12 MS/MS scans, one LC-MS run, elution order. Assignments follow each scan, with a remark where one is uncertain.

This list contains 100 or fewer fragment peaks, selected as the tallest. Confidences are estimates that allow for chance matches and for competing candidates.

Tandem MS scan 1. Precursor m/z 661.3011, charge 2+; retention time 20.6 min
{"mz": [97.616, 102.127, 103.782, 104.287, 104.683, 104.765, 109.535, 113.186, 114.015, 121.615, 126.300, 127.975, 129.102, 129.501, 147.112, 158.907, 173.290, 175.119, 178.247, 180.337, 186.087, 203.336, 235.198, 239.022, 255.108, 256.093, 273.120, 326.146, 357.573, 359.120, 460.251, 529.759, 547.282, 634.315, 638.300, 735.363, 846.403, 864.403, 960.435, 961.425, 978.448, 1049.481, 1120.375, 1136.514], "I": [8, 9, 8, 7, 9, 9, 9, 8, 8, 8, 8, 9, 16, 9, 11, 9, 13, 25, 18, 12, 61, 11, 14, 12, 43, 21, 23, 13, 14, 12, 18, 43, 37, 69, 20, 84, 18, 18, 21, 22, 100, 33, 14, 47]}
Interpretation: ANSANQ[Deamidated]TSSGLDR
Certainty: 95%
Intensity explained: 65%
Explained peaks:
175.12  y1+
460.25  y4+
547.28  y5+
634.32  y6+
735.36  y7+
864.40  y8+
978.45  y9+
1049.48  y10+
1136.51  y11+
186.09  b2+
273.12  b3+
960.44  y9-H2O+
961.43  y9-NH3+
255.11  b3-H2O+
256.09  b3-NH3+
326.15  b4-H2O+

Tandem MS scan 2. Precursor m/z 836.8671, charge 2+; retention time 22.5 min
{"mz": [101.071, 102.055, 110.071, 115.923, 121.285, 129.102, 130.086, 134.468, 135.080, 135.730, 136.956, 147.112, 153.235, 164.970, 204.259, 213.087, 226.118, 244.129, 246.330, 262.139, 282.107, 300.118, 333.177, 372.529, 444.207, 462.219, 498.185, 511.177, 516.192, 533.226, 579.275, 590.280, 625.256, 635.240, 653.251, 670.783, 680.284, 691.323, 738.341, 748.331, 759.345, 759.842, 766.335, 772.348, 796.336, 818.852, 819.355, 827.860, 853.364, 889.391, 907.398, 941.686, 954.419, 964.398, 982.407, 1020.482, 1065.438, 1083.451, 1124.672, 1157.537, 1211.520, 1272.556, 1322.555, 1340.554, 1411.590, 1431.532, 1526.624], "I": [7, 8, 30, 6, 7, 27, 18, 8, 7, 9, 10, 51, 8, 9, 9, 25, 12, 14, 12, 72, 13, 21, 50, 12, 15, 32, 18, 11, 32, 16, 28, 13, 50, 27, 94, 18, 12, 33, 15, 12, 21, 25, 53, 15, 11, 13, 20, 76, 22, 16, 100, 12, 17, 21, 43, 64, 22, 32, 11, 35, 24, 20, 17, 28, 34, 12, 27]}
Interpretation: [Delta:H(2)C(2)]-EGSTDHLSETQEADK
Certainty: 55%
Competing matches: other (45%)
Explained peaks:
147.11  y1+
262.14  y2+
333.18  y3+
462.22  y4+
590.28  y5+
691.32  y6+
907.40  y8+
1020.48  y9+
1157.54  y10+
579.28  y10++
1272.56  y11+
759.35  y14++
213.09  b2+
300.12  b3+
516.19  b5+
653.25  b6+
766.34  b7+
853.36  b8+
982.41  b9+
1083.45  b10+
1211.52  b11+
1340.55  b12+
670.78  b12++
1411.59  b13+
1526.62  b14+
129.10  y1-H2O+
130.09  y1-NH3+
244.13  y2-H2O+
444.21  y4-H2O+
889.39  y8-H2O+
282.11  b3-H2O+
498.19  b5-H2O+
635.24  b6-H2O+
748.33  b7-H2O+
964.40  b9-H2O+
1065.44  b10-H2O+
533.23  b10-H2O++
1322.56  b12-H2O+
625.26  a6+
738.34  a7+
954.42  a9+
827.86  p-H2O++
101.07  immonium Q
102.06  immonium E
110.07  immonium H
759.84  y14++ isotope

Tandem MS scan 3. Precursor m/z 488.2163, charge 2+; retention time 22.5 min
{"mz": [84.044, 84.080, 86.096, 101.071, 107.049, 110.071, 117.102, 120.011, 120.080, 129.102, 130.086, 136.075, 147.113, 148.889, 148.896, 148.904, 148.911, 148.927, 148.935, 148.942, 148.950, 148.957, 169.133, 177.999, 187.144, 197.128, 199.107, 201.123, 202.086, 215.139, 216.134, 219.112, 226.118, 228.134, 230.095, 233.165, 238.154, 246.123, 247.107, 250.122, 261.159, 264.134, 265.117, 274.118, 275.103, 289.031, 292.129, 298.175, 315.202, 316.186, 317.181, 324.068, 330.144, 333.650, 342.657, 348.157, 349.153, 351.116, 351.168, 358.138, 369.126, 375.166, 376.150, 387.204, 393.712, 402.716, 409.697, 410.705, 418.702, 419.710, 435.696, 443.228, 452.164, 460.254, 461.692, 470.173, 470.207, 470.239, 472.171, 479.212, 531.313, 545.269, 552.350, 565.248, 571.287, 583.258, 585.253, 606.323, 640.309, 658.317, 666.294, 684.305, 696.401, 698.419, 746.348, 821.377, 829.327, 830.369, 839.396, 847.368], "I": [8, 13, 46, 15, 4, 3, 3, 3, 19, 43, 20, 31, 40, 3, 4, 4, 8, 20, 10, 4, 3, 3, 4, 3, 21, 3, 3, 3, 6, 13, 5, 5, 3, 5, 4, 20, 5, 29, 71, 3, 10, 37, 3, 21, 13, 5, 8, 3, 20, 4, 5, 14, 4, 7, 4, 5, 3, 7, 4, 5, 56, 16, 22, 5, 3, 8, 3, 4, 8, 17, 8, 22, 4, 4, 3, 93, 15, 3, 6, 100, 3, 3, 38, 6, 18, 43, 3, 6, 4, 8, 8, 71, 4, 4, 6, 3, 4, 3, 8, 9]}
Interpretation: QYTLTC[Cysteinyl]K
Certainty: 90%
Intensity explained: 65%
Explained peaks:
147.11  y1+
369.13  y2+
470.17  y3+
583.26  y4+
684.31  y5+
342.66  y5++
847.37  y6+
292.13  b2+
829.33  b6+
129.10  y1-H2O+
130.09  y1-NH3+
351.12  y2-H2O+
452.16  y3-H2O+
565.25  y4-H2O+
666.29  y5-H2O+
333.65  y5-H2O++
274.12  b2-H2O+
275.10  b2-NH3+
375.17  b3-H2O+
376.15  b3-NH3+
101.07  a1+
264.13  a2+
479.21  p-H2O++
187.14  internal TL-CO
197.13  internal TL-H2O
215.14  internal TL
247.11  internal YT-H2O
265.12  internal YT
298.18  internal TLT-H2O
316.19  internal TLT
324.07  internal TC[Cysteinyl]
84.04  immonium Q-NH3
84.08  immonium K-NH3
86.10  immonium L/I
136.08  immonium Y

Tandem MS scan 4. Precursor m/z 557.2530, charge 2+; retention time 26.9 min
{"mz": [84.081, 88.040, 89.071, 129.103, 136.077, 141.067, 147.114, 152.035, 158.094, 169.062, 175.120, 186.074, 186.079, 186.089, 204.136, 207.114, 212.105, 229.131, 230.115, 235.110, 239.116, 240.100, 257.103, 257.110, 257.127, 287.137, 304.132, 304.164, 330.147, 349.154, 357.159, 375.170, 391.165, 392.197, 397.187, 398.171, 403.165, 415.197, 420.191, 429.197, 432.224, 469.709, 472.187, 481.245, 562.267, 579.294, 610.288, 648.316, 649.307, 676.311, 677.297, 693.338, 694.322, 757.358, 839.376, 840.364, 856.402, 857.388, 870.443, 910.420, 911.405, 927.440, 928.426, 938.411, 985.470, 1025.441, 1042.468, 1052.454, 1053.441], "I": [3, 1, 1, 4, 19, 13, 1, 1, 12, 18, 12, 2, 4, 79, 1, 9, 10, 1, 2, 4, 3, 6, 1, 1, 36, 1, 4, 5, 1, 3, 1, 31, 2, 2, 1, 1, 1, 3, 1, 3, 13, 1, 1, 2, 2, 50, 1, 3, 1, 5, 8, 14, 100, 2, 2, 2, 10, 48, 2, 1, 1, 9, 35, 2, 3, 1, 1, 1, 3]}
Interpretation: ANAYN[Deamidated]FQER
Certainty: 99%
Intensity explained: 78%
Explained peaks:
175.12  y1+
304.16  y2+
432.22  y3+
579.29  y4+
694.32  y5+
857.39  y6+
429.20  y6++
928.43  y7+
1042.47  y8+
186.09  b2+
257.13  b3+
420.19  b4+
287.14  y2-NH3+
415.20  y3-NH3+
562.27  y4-NH3+
676.31  y5-H2O+
677.30  y5-NH3+
839.38  y6-H2O+
840.36  y6-NH3+
910.42  y7-H2O+
911.41  y7-NH3+
1025.44  y8-NH3+
169.06  b2-NH3+
239.12  b3-H2O+
240.10  b3-NH3+
403.17  b4-NH3+
158.09  a2+
229.13  a3+
392.20  a4+
207.11  internal AY-CO
235.11  internal AY
349.15  internal NAY
391.17  internal N[Deamidated]FQ
136.08  immonium Y

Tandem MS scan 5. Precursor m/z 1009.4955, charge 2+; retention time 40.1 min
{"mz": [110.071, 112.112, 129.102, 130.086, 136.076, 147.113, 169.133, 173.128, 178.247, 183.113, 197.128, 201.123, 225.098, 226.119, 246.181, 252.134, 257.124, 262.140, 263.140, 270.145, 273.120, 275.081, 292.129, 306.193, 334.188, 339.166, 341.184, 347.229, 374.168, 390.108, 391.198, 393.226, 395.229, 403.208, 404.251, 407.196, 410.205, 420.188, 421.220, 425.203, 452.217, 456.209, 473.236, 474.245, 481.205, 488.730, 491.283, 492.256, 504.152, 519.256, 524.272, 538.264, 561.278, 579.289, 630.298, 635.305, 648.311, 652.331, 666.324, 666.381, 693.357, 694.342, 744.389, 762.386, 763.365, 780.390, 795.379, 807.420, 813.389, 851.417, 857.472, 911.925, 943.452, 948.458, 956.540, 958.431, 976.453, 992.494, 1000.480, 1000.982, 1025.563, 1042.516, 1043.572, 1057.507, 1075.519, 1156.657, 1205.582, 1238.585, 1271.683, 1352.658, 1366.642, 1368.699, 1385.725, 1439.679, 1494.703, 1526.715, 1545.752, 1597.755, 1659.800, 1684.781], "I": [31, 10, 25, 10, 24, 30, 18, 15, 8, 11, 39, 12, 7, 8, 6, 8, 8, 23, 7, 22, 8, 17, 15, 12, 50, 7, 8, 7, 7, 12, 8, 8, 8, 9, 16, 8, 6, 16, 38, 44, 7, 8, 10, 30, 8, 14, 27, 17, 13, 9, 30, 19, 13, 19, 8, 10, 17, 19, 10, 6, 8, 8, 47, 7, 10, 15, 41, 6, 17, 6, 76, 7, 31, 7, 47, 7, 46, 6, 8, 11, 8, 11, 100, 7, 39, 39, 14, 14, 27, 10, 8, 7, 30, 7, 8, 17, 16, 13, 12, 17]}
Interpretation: unknown

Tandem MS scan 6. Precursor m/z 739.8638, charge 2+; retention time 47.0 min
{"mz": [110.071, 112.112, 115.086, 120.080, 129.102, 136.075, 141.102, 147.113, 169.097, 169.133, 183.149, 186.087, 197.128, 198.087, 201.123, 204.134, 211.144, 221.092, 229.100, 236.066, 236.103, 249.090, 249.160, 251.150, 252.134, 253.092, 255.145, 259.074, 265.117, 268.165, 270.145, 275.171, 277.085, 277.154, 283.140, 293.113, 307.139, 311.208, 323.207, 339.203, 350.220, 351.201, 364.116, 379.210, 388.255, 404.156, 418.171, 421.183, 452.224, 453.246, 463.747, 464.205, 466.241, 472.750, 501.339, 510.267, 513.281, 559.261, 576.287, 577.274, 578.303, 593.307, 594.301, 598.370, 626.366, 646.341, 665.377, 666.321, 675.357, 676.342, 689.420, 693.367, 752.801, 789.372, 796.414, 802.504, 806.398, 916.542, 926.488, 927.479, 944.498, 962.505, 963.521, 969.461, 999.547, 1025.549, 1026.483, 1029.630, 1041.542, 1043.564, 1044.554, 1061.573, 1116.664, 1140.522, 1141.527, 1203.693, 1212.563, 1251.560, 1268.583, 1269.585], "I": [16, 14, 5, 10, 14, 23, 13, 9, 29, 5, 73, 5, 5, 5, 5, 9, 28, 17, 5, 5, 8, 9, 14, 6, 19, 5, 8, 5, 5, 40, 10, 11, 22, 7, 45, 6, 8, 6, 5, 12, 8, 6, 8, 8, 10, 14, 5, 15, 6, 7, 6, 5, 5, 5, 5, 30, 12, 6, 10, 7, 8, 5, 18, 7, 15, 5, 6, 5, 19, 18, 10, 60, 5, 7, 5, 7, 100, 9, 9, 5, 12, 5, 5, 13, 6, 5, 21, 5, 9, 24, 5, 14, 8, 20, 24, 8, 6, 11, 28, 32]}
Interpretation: [Delta:H(2)C(2)]-ALGANGYPMAAFNR
Certainty: 85%
Competing matches: other (15%)
Intensity explained: 38%
Explained peaks:
578.30  y5+
806.40  y7+
969.46  y8+
1026.48  y9+
1140.52  y10+
1268.58  y12+
211.14  b2+
268.17  b3+
339.20  b4+
453.25  b5+
510.27  b6+
789.37  y7-NH3+
1251.56  y12-NH3+
183.15  a2+
311.21  a4+
120.08  immonium F
136.08  immonium Y
1141.53  y10+ isotope
1269.59  y12+ isotope

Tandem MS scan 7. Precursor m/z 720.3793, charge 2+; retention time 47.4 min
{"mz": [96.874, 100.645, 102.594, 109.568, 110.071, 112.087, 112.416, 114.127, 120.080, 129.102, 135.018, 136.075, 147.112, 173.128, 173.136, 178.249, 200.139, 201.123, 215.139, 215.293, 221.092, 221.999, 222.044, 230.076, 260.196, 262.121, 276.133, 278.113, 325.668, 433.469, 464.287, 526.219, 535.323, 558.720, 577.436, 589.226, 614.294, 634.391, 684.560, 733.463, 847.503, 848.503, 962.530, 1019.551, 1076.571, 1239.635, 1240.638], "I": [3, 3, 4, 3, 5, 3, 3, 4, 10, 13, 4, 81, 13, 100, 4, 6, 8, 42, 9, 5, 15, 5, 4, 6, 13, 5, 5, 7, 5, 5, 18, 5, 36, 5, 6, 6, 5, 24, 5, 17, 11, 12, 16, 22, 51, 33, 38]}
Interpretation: SIYGGN[Deamidated]NVVAGFIK
Certainty: 95%
Intensity explained: 83%
Explained peaks:
147.11  y1+
260.20  y2+
464.29  y4+
535.32  y5+
634.39  y6+
733.46  y7+
847.50  y8+
962.53  y9+
1019.55  y10+
1076.57  y11+
1239.64  y12+
201.12  b2+
129.10  y1-H2O+
173.13  a2+
221.09  internal YG
230.08  internal N[Deamidated]N
276.13  internal AGF
278.11  internal YGG
120.08  immonium F
136.08  immonium Y
848.50  y8+ isotope
1240.64  y12+ isotope

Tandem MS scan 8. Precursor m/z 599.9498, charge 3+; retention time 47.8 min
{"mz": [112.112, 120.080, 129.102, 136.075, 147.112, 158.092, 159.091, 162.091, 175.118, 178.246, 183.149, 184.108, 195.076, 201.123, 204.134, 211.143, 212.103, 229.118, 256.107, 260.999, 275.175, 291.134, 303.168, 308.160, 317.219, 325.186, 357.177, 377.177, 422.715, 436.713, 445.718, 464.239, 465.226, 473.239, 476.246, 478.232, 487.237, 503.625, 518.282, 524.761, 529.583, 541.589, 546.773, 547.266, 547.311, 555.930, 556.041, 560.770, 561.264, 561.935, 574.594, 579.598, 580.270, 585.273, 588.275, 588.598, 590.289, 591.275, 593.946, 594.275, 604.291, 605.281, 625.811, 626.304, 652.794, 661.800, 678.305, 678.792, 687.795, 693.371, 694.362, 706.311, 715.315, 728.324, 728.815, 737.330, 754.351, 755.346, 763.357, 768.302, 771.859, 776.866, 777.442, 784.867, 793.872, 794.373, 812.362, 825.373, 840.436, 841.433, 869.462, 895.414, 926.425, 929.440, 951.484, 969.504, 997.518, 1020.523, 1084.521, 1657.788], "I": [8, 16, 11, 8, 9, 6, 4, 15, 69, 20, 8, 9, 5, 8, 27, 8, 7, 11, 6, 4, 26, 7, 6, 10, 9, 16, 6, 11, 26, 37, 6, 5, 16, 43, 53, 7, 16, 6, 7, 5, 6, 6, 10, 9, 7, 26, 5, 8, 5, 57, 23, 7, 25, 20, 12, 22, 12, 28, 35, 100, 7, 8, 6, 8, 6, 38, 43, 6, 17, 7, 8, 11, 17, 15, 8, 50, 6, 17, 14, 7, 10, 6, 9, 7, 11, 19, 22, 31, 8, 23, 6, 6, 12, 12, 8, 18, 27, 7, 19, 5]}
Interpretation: NPIVALPETFSDVSDR plus a calcium ion in place of two protons (+37.947 Da), site not determined
Certainty: 90%
Explained peaks:
175.12  y1+
377.18  y3+
476.25  y4+
591.28  y5+
678.31  y6+
825.37  y7+
926.43  y8+
687.80  y12++
737.33  y13++
793.87  y14++
529.58  y14+++
561.94  y15+++
212.10  b2+
325.19  b3+
158.09  y1-NH3+
678.79  y12-H2O++
728.32  y13-H2O++
728.82  y13-NH3++
784.87  y14-H2O++
195.08  b2-NH3+
308.16  b3-NH3+
184.11  a2+
593.95  p-H2O+++
594.28  p-NH3+++
120.08  immonium F
794.37  y14++ isotope

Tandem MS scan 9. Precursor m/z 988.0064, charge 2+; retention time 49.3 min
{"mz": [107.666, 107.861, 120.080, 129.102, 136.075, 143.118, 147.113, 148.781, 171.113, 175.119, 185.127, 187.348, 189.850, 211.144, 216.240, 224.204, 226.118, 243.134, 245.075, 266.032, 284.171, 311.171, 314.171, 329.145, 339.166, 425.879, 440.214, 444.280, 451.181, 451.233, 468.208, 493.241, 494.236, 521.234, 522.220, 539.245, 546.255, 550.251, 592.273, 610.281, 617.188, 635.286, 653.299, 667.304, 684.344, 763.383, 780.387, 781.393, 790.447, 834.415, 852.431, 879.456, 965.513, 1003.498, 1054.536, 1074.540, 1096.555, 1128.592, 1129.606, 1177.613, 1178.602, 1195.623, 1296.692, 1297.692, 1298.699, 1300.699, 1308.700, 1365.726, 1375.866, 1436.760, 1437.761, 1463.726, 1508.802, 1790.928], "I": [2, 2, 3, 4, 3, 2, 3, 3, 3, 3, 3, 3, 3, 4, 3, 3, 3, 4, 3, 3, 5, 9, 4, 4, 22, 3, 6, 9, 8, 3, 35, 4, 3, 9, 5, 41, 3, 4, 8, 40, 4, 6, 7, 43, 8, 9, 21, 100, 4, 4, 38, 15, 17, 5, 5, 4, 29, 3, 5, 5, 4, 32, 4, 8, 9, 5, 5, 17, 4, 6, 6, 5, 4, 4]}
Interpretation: [Glu->pyro-Glu]-ENLEAAGIVMLAPGTGQGHK
Certainty: 75%
Competing matches: other (25%)
Explained peaks:
147.11  y1+
284.17  y2+
684.34  y7+
781.39  y8+
852.43  y9+
965.51  y10+
1096.56  y11+
1195.62  y12+
1308.70  y13+
1365.73  y14+
1436.76  y15+
339.17  b3+
468.21  b4+
539.25  b5+
610.28  b6+
667.30  b7+
780.39  b8+
879.46  b9+
129.10  y1-H2O+
763.38  y8-H2O+
834.42  y9-H2O+
1178.60  y12-NH3+
451.18  b4-NH3+
521.23  b5-H2O+
522.22  b5-NH3+
592.27  b6-H2O+
311.17  a3+
440.21  a4+
143.12  internal GI-CO
171.11  internal GI
185.13  internal LA
226.12  internal APG
243.13  internal LE
314.17  internal LEA
329.15  internal EAAG
1437.76  y15+ isotope

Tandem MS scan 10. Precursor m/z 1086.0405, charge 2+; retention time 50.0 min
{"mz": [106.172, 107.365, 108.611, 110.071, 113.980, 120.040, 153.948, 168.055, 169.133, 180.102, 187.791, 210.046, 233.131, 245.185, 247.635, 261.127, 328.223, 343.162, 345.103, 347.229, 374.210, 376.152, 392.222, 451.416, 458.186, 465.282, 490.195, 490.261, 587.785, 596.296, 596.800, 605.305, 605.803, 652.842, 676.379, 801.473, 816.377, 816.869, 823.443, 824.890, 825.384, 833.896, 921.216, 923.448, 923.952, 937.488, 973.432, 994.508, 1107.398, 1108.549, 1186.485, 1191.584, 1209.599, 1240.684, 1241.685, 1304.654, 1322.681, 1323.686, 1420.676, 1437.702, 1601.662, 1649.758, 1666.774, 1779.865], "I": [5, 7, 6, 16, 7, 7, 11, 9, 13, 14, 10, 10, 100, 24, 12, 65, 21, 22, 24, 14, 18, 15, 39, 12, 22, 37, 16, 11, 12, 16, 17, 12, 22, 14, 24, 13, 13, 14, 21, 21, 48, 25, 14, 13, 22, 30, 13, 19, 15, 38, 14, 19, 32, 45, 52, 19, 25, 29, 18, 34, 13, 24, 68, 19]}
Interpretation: IITHPNFNGNTLDNDIM[Oxidation]LI
Certainty: 99%
Intensity explained: 69%
Taxon: Sus scrofa
Explained peaks:
245.19  y2+
392.22  y3+
328.22  b3+
465.28  b4+
676.38  b6+
823.44  b7+
937.49  b8+
994.51  b9+
1108.55  b10+
1209.60  b11+
605.31  b11++
1322.68  b12+
1437.70  b13+
1666.77  b15+
833.90  b15++
1779.87  b16+
374.21  y3-H2O+
1191.58  b11-H2O+
596.30  b11-H2O++
652.84  b12-H2O++
1420.68  b13-NH3+
1649.76  b15-NH3+
824.89  b15-H2O++
825.38  b15-NH3++
233.13  internal IM[Oxidation]-CO
261.13  internal IM[Oxidation]
343.16  internal LDN
345.10  internal DND
376.15  internal DIM[Oxidation]
458.19  internal LDND
490.20  internal NDIM[Oxidation]
110.07  immonium H
596.80  b11-H2O++ isotope
1323.69  b12+ isotope

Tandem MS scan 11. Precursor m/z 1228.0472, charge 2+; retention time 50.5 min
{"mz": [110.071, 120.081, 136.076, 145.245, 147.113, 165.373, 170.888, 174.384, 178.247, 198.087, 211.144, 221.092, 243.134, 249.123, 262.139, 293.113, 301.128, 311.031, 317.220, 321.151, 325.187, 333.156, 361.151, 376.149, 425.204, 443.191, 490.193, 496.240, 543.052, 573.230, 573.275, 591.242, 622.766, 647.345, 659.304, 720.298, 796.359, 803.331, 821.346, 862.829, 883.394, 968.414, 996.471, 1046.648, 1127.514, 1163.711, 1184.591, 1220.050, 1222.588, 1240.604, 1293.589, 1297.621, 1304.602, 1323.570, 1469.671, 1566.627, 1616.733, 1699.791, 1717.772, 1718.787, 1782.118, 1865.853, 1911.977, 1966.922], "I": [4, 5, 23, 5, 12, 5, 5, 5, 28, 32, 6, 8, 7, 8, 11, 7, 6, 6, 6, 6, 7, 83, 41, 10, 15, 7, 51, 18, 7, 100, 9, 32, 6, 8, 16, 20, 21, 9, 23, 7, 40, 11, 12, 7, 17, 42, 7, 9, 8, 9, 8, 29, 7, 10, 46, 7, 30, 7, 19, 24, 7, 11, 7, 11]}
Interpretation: [Delta:H(2)C(2)]-GGGYETFTFGDGLMLSHYAYDK
Certainty: 90%
Intensity explained: 74%
Explained peaks:
147.11  y1+
262.14  y2+
425.20  y3+
496.24  y4+
659.30  y5+
796.36  y6+
883.39  y7+
996.47  y8+
1127.51  y9+
1240.60  y10+
1297.62  y11+
1469.67  y13+
1616.73  y14+
1717.77  y15+
198.09  b3+
361.15  b4+
490.19  b5+
591.24  b6+
1222.59  y10-H2O+
1699.79  y15-H2O+
573.23  b6-H2O+
720.30  b7-H2O+
821.35  b8-H2O+
968.41  b9-H2O+
333.16  a4+
221.09  internal GY
249.12  internal TF
293.11  internal YE
301.13  internal HY
110.07  immonium H
120.08  immonium F
136.08  immonium Y
1718.79  y15+ isotope

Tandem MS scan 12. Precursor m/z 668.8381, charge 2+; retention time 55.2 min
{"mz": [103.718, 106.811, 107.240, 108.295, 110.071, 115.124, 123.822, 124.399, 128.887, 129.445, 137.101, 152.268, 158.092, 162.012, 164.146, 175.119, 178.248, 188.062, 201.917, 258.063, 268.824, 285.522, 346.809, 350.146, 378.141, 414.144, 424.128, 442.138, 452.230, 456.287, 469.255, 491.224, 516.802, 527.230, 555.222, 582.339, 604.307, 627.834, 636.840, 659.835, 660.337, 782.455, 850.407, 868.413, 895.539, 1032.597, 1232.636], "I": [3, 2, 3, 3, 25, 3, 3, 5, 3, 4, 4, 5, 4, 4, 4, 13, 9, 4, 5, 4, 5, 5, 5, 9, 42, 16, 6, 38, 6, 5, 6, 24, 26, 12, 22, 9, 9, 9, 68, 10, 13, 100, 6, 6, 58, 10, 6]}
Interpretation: [Formyl]-M[Oxidation]EHLLSLFFR
Certainty: 85%
Competing matches: other (15%)
Intensity explained: 82%
Taxon: Prevotella intermedia
Explained peaks:
175.12  y1+
469.26  y3+
582.34  y4+
782.46  y6+
895.54  y7+
1032.60  y8+
516.80  y8++
442.14  b3+
555.22  b4+
158.09  y1-NH3+
452.23  y3-NH3+
378.14  b3-CH4SO+
424.13  b3-H2O+
491.22  b4-CH4SO+
604.31  b5-CH4SO+
850.41  b7-H2O+
414.14  a3+
527.23  a4+
636.84  p-CH4SO++
659.84  p-H2O++
110.07  immonium H
660.34  p-H2O++ isotope

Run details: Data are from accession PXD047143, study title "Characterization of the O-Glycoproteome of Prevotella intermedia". Taxonomy: Prevotella intermedia ATCC 25611 = DSM 20706. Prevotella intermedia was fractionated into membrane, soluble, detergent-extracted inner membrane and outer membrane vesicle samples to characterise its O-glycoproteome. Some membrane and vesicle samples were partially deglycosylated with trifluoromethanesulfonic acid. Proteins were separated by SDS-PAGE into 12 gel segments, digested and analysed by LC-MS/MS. Sample details: strain: ATCC 25611. The proteins had been digested by trypsin. Instrument for these spectra: Orbitrap Fusion Lumos.